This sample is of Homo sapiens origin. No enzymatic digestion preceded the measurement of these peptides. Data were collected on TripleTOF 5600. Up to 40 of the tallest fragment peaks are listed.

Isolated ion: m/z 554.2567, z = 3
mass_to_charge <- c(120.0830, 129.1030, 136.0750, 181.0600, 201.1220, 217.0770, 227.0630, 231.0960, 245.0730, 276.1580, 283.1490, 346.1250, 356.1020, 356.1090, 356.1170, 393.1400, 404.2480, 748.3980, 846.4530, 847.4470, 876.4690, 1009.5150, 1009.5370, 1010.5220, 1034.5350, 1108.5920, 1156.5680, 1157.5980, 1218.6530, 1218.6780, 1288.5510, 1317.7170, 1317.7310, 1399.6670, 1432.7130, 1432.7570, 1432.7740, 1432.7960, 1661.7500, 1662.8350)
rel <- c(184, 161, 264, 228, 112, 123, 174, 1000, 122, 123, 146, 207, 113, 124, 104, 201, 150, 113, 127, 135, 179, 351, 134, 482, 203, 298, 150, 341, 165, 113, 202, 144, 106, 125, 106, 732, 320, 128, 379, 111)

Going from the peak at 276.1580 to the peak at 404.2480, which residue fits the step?
The gap equals 128.0900 and corresponds to lysine (K), which has a residue mass of 128.0950.

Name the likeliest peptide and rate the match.
1) EDEMFYVDLDKKE | almost certain, 99%

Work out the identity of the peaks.
mz,ion
120.0830,immonium F
136.0750,immonium Y
217.0770,a2
227.0630,b2-H2O
245.0730,b2
276.1580,y2
346.1250,a3
356.1090,b3-H2O
404.2480,y3
846.4530,y7
847.4470,y7+i
1009.5150,y8
1156.5680,y9
1399.6670,y11-NH3
Likely co-fragmented peptide: KPKMGYTDILAVDPD, 3+, precursor 554.96. Ions: y2 231.0960, b9 1034.5350, b11 1218.6530, b12 1317.7170, b13 1432.7570